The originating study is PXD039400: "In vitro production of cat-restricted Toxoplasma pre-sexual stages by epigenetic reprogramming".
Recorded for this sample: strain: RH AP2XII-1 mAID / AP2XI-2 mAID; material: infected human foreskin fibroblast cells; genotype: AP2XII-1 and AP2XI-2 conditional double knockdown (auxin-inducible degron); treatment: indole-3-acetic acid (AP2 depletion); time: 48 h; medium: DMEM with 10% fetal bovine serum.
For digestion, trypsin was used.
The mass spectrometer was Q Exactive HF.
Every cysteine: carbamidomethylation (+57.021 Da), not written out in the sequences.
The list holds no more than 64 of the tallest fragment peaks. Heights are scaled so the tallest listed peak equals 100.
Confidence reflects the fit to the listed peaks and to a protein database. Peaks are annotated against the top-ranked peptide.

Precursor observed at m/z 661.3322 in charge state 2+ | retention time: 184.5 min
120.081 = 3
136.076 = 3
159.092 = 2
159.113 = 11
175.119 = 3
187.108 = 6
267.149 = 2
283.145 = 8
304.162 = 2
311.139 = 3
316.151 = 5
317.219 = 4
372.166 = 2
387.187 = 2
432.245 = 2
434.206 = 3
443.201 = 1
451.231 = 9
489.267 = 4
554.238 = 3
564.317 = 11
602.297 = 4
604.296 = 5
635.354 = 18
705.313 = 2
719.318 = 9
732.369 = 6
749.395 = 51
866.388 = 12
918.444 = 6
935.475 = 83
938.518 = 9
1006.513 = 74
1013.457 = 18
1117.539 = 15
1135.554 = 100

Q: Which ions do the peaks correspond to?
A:
- 120.081: F immonium
- 159.092: W immonium
- 159.113: a_2
- 175.119: y_1
- 187.108: b_2
- 304.162: y_2
- 316.151: b_3
- 372.166: internal AWN
- 387.187: b_4
- 434.206: y_3-NH3
- 443.201: internal AWNA
- 451.231: y_3
- 564.317: y_4
- 635.354: y_5
- 732.369: y_6-NH3
- 749.395: y_6
- 918.444: y_7-NH3
- 935.475: y_7
- 1006.513: y_8
- 1117.539: y_9-H2O
- 1135.554: y_9

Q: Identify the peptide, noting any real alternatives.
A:
- SVEAWNALFER | 99%

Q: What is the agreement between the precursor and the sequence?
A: The m/z calculates to 661.3304, so the error is +2.7 ppm.

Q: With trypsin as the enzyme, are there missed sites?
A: There are none.

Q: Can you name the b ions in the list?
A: b2, b3 and b4.